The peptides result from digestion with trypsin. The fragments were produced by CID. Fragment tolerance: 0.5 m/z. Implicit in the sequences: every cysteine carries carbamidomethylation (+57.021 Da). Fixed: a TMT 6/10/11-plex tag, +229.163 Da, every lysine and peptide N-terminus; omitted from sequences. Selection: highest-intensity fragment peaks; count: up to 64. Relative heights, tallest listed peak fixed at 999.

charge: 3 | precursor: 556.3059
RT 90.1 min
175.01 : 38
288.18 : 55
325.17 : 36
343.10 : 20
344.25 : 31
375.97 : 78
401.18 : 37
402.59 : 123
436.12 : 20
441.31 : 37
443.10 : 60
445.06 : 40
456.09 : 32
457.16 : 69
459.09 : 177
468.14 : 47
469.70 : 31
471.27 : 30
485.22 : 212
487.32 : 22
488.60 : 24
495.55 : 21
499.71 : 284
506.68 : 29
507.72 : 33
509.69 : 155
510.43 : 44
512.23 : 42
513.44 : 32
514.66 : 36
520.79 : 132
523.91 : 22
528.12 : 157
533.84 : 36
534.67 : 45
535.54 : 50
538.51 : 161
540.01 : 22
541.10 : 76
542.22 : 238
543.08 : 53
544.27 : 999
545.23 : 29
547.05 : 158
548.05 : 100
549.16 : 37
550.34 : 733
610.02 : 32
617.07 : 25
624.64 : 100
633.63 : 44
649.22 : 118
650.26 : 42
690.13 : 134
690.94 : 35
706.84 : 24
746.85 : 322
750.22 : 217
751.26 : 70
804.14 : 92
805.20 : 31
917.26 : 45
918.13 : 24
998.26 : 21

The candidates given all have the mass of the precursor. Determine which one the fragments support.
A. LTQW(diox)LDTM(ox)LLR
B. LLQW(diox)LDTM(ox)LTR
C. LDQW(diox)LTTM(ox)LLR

C: LDQW(diox)LTTM(ox)LLR.

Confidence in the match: 85%
Assigned peaks: y(1) = 175.01; y(2) = 288.18; y(3) = 401.18; y(5) = 649.22; y(5)^2 = 325.17; y(6) = 750.22; y(8)^2 = 541.10; b(1) = 343.10; b(4) = 804.14; b(4)^2 = 402.59; b(5) = 917.26; b(5)^2 = 459.09; b(6)^2 = 509.69; b(9)^2 = 690.13; b(10)^2 = 746.85; b(8)-H2O^2 = 624.64; prec-H2O^3 = 550.34; y(5) isotope = 650.26; y(6) isotope = 751.26; b(4) isotope = 805.20; b(5) isotope = 918.13